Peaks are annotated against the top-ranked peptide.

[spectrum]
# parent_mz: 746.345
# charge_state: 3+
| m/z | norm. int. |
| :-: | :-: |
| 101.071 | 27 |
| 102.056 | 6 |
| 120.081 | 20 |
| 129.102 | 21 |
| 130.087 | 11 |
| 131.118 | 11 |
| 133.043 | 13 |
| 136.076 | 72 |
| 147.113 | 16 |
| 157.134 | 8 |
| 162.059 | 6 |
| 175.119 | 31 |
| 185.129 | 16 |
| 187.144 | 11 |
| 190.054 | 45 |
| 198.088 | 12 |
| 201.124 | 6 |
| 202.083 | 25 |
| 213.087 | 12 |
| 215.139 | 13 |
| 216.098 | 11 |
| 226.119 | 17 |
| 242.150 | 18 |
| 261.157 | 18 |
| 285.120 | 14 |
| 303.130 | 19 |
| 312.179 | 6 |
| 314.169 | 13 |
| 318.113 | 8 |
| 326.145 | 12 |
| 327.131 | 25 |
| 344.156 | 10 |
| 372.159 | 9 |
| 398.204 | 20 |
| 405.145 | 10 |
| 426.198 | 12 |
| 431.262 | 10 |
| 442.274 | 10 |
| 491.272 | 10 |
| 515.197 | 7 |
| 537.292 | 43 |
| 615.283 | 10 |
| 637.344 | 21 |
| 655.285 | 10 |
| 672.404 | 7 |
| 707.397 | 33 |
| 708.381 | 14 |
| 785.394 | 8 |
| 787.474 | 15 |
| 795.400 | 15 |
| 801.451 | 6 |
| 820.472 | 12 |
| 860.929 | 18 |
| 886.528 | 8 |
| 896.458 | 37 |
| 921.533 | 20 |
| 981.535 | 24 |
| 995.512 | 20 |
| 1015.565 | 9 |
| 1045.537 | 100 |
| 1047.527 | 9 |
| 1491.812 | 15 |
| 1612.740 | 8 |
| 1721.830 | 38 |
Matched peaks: 147.113 (y1), 261.157 (y2), 431.262 (y4), 672.404 (y6), 801.451 (y7), 1045.537 (y9), 190.054 (b1), 318.113 (b2), 405.145 (b3), 129.102 (y1-H2O), 130.087 (y1-NH3), 981.535 (y9-CH4SO), 515.197 (b4-H2O), 162.059 (a1), 326.145 (internal QSQ-H2O), 327.131 (internal PDN), 344.156 (internal QSQ), 426.198 (internal PDNV), 615.283 (internal PM[+15.9949]ELQ), 101.071 (Q immonium), 102.056 (E immonium), 136.076 (Y immonium)
Candidate peptides:
* [+42.0106]-M[+15.9949]QSQPDNVAYPM[+15.9949]ELQAVNK: secure, 99%
Molecular formula: C94H149N25O34S2 | Calculated monoisotopic mass: 2236.0140 Da | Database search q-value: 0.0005 | Order not shown by the fragments: Q4-Y10, P11-M12, L14-Q15, A16-V17

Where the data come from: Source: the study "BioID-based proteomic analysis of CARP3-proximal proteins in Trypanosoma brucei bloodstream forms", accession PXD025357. Taxon: Trypanosoma brucei. Experimental condition: material: cells; time: bloodstream form. Peptides were generated by digestion with trypsin. Acquisition was done on Q Exactive. Fragment peaks have been charge-reduced to 1+ wherever their charge could be determined.